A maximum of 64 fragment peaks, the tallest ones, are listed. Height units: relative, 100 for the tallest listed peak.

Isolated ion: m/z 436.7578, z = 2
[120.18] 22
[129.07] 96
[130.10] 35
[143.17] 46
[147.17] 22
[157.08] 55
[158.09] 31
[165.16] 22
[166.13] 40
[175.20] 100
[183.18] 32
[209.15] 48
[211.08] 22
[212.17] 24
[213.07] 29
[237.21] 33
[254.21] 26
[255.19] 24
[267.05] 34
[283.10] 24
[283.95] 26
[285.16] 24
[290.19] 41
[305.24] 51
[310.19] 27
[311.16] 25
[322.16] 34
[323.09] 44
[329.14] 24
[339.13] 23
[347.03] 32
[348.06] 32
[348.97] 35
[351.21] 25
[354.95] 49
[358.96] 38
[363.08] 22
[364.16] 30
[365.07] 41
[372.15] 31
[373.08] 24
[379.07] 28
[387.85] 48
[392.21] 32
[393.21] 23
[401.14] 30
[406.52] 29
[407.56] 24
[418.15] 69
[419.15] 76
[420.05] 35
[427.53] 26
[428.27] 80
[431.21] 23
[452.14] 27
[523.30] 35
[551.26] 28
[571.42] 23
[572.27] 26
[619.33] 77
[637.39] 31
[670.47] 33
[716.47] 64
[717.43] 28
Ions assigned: 175.20 y1 +R, 322.16 y2 +F, 619.33 y5 +PTV, 310.19 y5²⁺, 716.47 y6 +P, 358.96 y6²⁺, 254.21 b2 +RP, 351.21 b3 +P, 452.14 b4 +T, 551.26 b5 +V, 157.08 y1-H2O, 129.07 a1, 323.09 a3, 120.18 imm(F), 717.43 y6 13C
Best candidate: RPPTVFR (prob. 98%)
Modified residues: none | Calculated monoisotopic mass: 871.5028 Da | Cleavages seen: 6 of 6 | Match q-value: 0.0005 | Taxon: Homo sapiens | Neutral mass: 871.501 Da

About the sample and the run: Sampled organism(s): Homo sapiens. Conditions of this sample: run type: fraction series; strain: HCCLM3; material: cultured cells; health: hepatocellular carcinoma; medium: DMEM with 10% fetal bovine serum; extract: whole-cell lysate tryptic peptides, high-pH reversed-phase fractionated; fraction: 6. The proteins underwent trypsin digestion. Acquisition details: instrument Q Exactive HF, fragmentation HCD. Fragment m/z values are accurate only to about 0.5.